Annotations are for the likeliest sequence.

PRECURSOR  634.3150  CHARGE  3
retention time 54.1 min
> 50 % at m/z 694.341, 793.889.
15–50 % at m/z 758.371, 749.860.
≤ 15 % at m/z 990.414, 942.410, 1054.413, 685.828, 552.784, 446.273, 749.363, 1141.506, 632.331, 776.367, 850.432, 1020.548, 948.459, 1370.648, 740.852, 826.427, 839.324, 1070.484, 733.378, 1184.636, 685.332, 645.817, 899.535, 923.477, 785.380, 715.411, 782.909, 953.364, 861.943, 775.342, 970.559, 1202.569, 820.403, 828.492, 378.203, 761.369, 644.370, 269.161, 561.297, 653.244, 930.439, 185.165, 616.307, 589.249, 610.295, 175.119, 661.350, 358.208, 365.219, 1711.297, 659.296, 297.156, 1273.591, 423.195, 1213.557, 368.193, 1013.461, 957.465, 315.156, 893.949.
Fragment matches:
- y1, 175.119
- b4-H2O, 297.156
- y3-NH3, 358.208
- b5-H2O, 368.193
- y4, 446.273
- y9^2+, 552.784
- y5, 561.297
- y10^2+, 610.295
- y11^2+, 645.817
- y12-H2O^2+, 685.332
- y12-NH3^2+, 685.828
- y12^2+, 694.341
- y13-H2O^2+, 749.363
- y13-NH3^2+, 749.860
- y13^2+, 758.371
- y14-NH3^2+, 785.380
- y14^2+, 793.889
- y7, 820.403
- y15^2+, 850.432
- y16^2+, 893.949
- y8-H2O, 930.439
- y8, 948.459
- y10-NH3, 1202.569
- y11-NH3, 1273.591
- y12-NH3, 1370.648
Shortlist:
- GGSLAQPADRQQMDALSR - almost certain, 99%
Modifications: none; Formula: C76H129N27O28S; Intensity explained: 66%; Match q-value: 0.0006; Protein: C-type lectin domain family 11 member A (Clec11a, O88200); Position in protein: 213-230; Taxon: Mus musculus; Observed mass: 1899.923 Da; Stretches of unproven order: Q12-M13, A15-S17

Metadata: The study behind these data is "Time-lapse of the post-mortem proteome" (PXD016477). The biological material was derived from Mus musculus. Sample details: strain: CBB6F1; material: mandible (dentary); genotype: wild type; treatment: post-mortem at 21 °C; time: 24 h post-mortem. Enzyme: trypsin. The peptides were measured on Q Exactive.